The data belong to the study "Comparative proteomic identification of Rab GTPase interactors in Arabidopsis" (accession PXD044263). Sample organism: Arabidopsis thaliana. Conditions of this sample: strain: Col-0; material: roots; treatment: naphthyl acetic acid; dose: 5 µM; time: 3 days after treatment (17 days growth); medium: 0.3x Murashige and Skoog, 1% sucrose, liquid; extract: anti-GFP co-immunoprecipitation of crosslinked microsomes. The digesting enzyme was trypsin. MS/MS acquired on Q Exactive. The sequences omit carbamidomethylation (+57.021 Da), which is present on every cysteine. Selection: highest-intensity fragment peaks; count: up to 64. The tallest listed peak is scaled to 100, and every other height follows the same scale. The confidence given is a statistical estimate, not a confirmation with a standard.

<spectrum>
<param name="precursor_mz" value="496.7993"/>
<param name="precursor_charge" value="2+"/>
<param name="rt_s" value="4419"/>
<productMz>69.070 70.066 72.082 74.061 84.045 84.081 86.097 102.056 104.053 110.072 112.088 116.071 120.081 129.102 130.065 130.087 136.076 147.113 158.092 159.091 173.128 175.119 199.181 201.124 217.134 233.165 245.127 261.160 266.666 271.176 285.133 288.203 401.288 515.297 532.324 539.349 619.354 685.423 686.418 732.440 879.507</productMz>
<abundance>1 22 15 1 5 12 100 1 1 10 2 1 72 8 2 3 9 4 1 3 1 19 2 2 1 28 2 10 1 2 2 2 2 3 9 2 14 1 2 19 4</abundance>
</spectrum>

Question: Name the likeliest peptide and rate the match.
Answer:
  LFLSPFLR (0.99)

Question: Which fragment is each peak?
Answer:
| m/z | ion |
|---|---|
| 70.07 | imm(P) |
| 86.10 | imm(L/I) |
| 112.09 | imm(R-NH3) |
| 120.08 | imm(F) |
| 158.09 | y1-NH3 |
| 173.13 | int(LS-CO) |
| 175.12 | y1 |
| 201.12 | int(LS) |
| 217.13 | int(PF-CO) |
| 233.17 | a2 |
| 245.13 | int(PF) |
| 261.16 | b2 |
| 266.67 | y4++ |
| 271.18 | y2-NH3 |
| 288.20 | y2 |
| 515.30 | y4-NH3 |
| 532.32 | y4 |
| 619.35 | y5 |
| 732.44 | y6 |
| 879.51 | y7 |